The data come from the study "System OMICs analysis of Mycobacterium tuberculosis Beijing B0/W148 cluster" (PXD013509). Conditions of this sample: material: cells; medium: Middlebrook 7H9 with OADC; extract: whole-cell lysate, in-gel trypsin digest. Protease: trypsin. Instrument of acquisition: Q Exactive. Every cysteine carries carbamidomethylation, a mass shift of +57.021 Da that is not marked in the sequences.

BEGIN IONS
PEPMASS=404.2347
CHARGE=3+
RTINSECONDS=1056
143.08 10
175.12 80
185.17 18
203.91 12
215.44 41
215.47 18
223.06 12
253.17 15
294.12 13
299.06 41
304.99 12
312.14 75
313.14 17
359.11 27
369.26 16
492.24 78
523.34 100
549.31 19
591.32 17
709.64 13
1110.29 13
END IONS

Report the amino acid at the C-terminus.
R = arginine.

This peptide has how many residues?
A total of 11 residues.

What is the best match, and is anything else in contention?
VLRPGPVSTER
Estimated probability: 99%
Other contenders: none in contention

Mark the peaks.
| m/z | ion |
|---|---|
| 523.34 | b5 |
| 175.12 | y1 |
| 492.24 | y4 |
| 185.17 | a2 |
| 591.32 | y5 |
| 369.26 | b3 |
| 253.17 | b5-H2O++ |

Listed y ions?
y1, y4 and y5.